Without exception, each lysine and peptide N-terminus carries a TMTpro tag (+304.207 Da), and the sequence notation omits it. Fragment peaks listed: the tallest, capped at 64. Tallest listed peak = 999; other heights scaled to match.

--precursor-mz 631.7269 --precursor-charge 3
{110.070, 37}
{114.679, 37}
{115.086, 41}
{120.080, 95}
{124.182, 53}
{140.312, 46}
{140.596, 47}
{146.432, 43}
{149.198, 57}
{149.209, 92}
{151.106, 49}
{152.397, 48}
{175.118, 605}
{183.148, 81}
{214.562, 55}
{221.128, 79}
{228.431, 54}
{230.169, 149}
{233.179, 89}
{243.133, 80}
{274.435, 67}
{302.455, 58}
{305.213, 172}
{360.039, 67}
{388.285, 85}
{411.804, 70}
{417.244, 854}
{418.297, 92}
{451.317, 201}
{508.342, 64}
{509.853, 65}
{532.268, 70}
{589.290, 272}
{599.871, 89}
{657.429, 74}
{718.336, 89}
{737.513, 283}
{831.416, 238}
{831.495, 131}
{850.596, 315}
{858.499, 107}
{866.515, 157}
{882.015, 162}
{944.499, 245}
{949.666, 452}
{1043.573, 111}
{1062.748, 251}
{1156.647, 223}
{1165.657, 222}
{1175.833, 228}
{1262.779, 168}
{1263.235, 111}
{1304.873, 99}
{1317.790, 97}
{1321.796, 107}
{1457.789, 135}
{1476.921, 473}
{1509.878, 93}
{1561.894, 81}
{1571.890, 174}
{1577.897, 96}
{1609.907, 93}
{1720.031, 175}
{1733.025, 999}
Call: KLVIIEGDLER (high, 99%)
Elemental formula: C73[13C]14H151N17[15N]4O24; Error: -0.2 ppm; Share of listed intensity explained: 49%; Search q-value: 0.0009; Observed mass: 1892.159 Da; Residues the ladder does not order: L9-E10
Peak annotations:
ion	m/z
y1+	175.118
internal IE	243.133
whole tag	305.213
y3+	417.244
y4+	532.268
y5+	589.290
y6+	718.336
b1+	737.513
y7+	831.416
b2+	850.596
y8+	944.499
b3+	949.666
y9+	1043.573
b4+	1062.748
y10+	1156.647
b5+	1175.833
b6+	1304.873
b8+	1476.921

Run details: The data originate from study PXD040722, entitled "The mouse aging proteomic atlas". Sample species: Mus musculus. Conditions of this sample: strain: C57BL/6J; genotype: wild type; mixed in run: ages 6, 15, 24 and 30 months. The proteins had been digested by trypsin. The mass spectrometer used for acquisition was Orbitrap Fusion Lumos.